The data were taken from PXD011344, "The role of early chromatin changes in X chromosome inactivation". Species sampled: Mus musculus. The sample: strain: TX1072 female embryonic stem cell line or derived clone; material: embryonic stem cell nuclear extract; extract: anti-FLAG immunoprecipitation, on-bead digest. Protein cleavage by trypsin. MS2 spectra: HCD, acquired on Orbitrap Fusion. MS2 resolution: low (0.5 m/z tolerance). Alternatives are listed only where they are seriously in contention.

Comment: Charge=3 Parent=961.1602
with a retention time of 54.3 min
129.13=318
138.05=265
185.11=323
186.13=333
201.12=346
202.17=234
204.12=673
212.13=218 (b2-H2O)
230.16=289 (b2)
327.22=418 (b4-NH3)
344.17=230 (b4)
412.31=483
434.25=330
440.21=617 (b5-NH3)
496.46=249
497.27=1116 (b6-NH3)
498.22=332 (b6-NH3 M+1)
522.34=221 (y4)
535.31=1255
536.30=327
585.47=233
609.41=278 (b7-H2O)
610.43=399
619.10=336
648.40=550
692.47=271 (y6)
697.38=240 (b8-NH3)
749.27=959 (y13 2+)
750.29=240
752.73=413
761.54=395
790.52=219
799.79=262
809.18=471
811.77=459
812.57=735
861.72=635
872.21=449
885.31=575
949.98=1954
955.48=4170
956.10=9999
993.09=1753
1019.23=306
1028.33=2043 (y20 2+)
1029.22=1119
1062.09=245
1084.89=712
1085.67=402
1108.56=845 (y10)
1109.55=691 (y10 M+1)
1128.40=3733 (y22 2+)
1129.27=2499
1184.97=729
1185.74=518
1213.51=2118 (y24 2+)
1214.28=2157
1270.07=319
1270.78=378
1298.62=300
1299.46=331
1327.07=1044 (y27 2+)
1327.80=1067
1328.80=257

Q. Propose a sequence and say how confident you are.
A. QTGGLGISIAGGKGSTPYKGDDEGIFISR - 99%